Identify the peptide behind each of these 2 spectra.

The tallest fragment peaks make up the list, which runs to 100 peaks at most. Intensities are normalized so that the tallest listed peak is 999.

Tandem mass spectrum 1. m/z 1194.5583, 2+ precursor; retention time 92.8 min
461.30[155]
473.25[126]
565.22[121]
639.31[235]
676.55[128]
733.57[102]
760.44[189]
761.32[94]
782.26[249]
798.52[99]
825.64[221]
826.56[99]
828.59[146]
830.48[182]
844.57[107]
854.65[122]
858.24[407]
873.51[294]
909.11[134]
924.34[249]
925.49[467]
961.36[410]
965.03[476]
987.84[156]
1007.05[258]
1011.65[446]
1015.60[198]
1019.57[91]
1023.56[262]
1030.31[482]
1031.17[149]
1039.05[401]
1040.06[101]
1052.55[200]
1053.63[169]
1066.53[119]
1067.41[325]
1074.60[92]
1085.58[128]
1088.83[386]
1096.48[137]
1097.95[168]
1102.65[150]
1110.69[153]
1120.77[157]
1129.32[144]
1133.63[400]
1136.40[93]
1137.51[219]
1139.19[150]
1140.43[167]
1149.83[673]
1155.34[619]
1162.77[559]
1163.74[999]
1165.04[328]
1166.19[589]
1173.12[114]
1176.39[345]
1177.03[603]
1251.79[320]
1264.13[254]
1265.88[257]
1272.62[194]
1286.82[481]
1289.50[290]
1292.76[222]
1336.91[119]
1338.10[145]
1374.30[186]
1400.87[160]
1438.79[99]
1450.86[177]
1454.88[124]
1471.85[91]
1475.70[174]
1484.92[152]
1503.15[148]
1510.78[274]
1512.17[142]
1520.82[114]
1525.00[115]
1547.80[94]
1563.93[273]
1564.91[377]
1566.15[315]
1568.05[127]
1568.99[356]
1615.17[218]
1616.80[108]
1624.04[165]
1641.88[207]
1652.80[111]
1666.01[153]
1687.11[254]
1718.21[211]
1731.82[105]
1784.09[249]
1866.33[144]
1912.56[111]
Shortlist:
#1 NVVFVDM(ox)GHSAYQVSVC(cam)AFNK [strong]
PTMs: oxidation on M7 and carbamidomethylation on C17
Precursor error: -0.7 ppm
Taxon: Mus musculus
Measured neutral mass: 2387.102 Da
Order taken from the database: V2-F4, V5-D6, M7-G8, A11-Y12, V14-V16, C17-K21
Explained peaks: y4-H2O = 461.30; y5 = 639.31; y15 2+ = 858.24; y8 = 924.34; y17 2+ = 965.03; b9 = 1015.60; y9 = 1052.55; y9 M+1 = 1053.63; b10 = 1102.65; y20 2+ = 1137.51; y11 = 1286.82; y13 = 1510.78; b16-H2O = 1731.82

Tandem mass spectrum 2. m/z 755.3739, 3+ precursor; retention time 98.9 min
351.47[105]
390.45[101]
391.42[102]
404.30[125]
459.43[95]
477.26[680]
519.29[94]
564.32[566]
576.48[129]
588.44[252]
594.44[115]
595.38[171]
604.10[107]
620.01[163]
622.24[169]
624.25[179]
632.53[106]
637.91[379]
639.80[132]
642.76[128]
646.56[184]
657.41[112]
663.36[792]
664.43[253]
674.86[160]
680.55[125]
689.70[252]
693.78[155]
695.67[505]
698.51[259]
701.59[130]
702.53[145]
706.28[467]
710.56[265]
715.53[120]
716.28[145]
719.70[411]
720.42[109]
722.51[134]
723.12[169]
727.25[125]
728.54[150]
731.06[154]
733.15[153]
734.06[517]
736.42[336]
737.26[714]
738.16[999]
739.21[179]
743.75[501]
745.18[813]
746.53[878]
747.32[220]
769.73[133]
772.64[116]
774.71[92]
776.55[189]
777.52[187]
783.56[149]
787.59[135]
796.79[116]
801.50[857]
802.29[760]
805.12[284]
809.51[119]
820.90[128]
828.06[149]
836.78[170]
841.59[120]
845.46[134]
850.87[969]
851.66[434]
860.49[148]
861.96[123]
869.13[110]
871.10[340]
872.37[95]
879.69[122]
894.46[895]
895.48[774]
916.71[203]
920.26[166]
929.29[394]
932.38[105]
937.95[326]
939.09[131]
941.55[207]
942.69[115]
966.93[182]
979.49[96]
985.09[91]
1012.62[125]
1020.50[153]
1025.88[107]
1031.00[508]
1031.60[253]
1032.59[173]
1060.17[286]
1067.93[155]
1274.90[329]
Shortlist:
#1 AEFEVHEVYAVDVLVSSGEGK [very strong]
PTMs: none
Precursor error: -0.4 ppm
Taxon: Mus musculus
Measured neutral mass: 2263.100 Da
Order taken from the database: A1-V8, Y9-A10, G18-E19, G20-K21
Explained peaks: y5 or b4 = 477.26; y6 = 564.32; b10 2+ = 588.44; b11 2+ = 637.91; y7 = 663.36; y7 M+1 = 664.43; b12 2+ = 695.67; b13 2+ = 745.18; y8 or y15 2+ = 776.55; b14 2+ = 801.50; b15 2+ = 850.87; b16 2+ or y17 2+ = 894.46; b17 2+ = 937.95; b8 = 941.55; b8 M+1 = 942.69; b19 2+ = 1031.00

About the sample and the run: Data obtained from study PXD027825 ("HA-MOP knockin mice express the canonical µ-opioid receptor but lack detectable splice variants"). Organism(s): Mus musculus. Recorded for this sample: material: brain HA immunoprecipitate, HA-MOP gel band; genotype: HA-MOP knock-in (HA-tagged Oprm1); treatment: saline; extract: anti-HA immunoprecipitation, in-gel tryptic digest. The protein sample was treated with trypsin for digestion. Fragmentation by CID; spectra measured on LTQ Orbitrap Velos. Fragment masses are of low resolution, good to about 0.5 m/z.